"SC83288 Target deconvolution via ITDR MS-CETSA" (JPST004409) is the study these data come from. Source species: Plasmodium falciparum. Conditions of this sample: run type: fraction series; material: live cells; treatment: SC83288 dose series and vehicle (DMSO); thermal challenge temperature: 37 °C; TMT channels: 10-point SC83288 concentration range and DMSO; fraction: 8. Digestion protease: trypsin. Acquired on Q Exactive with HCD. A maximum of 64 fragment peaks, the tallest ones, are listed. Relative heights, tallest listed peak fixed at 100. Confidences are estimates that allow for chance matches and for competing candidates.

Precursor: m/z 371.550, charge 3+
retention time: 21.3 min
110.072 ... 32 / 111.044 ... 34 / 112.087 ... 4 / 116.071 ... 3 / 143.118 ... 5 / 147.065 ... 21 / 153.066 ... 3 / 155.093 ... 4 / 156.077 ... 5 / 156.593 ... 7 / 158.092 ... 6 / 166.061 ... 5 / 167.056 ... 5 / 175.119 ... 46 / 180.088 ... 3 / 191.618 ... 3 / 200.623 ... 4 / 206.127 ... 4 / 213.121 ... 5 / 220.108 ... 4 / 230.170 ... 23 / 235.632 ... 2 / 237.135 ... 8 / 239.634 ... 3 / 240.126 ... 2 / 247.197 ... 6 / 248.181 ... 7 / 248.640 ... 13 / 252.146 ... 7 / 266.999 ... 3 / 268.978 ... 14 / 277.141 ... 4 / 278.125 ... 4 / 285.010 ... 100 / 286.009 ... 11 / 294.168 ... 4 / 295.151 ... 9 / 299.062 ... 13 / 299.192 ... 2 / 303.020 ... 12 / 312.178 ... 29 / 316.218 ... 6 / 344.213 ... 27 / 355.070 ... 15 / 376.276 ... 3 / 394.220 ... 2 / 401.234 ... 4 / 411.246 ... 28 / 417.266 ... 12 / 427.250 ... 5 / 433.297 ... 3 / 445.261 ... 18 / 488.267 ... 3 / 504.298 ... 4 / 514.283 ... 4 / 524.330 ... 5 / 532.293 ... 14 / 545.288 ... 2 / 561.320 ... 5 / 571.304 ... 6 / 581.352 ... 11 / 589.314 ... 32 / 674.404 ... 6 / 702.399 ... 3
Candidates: {"[TMT6plex]-NTSGLVHR": "99%"}
Modifications: a TMT 6/10/11-plex tag on the N-terminus
Elemental formula: C44[13C]4H82N15[15N]O14
Monoisotopic mass: 1111.6301 Da
Bonds covered: 7 of 7
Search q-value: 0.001
Observed mass: 1111.628 Da
Residues the ladder does not order: none
Peak identities: y1 (175.119), H immonium (110.072), b4 (589.314), y2 (312.178), y3 (411.246), b1 (344.213), intact tag (230.170), b2 (445.261), b3 (532.293), a2 (417.266), y5 (581.352), y2-NH3 (295.151), internal-VH (237.135), y2++ (156.593), y1-NH3 (158.092), a1 (316.218), a5 (674.404), b4-H2O (571.304), b2-H2O (427.250), a4 (561.320), y4 (524.330), y3++ (206.127), y2-H2O (294.168), a3 (504.298), R-NH3 immonium (112.087), b3-H2O (514.283), b5 (702.399), y3-NH3 (394.220)